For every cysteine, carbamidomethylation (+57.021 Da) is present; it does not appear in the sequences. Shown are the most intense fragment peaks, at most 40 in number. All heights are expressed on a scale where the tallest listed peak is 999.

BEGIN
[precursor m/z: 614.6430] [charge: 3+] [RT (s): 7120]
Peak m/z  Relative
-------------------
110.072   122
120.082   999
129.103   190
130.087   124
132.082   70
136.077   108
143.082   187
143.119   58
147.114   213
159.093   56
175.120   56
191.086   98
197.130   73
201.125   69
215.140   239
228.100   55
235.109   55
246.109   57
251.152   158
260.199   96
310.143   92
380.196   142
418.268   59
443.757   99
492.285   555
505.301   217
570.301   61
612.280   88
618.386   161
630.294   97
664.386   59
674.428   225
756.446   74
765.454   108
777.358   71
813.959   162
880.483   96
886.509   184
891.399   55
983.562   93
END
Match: IHEYSFNADFLSSALK (99%)
Molecular formula: C85H124N20O26
Calculated monoisotopic mass: 1840.8996 Da
Intensity explained: 58%
Cleavages seen: 12 of 15
Observed mass: 1840.907 Da
What each peak is:
| m/z | ion |
|---|---|
| 110.072 | Imm-H |
| 120.082 | Imm-F |
| 129.103 | y1-18 |
| 130.087 | y1-17 |
| 136.077 | Imm-Y |
| 147.114 | y1 |
| 201.125 | y4-17^2 |
| 228.100 | internal SSA-18 |
| 235.109 | internal SF |
| 246.109 | internal SSA |
| 251.152 | b2 |
| 260.199 | y2 |
| 380.196 | b3 |
| 418.268 | y4 |
| 505.301 | y5 |
| 612.280 | b5-18 |
| 618.386 | y6 |
| 630.294 | b5 |
| 765.454 | y7 |
| 777.358 | b6 |
| 880.483 | y8 |
| 891.399 | b7 |

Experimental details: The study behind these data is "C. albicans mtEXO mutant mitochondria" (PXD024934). Biological source: Candida albicans. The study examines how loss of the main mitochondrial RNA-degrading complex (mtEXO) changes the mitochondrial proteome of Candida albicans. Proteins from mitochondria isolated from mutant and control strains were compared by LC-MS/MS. The protein sample was treated with trypsin for digestion. Fragmentation by HCD; spectra measured on LTQ Orbitrap Elite.